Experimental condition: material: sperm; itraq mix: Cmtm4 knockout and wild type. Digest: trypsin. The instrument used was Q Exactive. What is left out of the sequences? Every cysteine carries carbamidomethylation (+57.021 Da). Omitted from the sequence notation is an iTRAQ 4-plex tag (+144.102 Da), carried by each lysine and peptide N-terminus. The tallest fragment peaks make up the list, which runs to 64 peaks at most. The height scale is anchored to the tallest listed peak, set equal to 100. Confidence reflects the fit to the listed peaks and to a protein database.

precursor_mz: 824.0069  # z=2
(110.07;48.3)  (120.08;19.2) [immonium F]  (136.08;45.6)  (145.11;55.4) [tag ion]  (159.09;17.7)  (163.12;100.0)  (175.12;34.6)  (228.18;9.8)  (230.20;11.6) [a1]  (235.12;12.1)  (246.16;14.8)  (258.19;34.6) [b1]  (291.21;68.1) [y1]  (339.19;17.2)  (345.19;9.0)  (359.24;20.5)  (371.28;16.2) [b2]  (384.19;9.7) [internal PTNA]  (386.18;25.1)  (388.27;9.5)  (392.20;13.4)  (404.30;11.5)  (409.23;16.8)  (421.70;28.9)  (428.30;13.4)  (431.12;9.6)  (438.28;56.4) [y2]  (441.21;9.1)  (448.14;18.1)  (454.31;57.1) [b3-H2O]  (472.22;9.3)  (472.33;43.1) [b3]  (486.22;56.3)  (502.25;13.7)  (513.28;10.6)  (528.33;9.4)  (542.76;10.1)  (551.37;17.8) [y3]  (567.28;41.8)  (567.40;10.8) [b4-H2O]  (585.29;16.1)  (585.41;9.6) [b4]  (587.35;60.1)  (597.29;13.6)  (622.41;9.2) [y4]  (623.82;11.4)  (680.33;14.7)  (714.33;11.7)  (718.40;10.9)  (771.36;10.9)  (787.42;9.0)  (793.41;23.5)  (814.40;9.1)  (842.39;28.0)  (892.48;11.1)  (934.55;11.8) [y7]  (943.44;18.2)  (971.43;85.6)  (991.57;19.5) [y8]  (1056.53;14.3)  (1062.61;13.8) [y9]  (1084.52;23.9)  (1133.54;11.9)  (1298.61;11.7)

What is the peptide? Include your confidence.
IITLAGPTNAIFK
Estimated confidence: 99%

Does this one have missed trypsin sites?
Zero missed sites.

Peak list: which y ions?
y1, y2, y3, y4, y7, y8 and y9.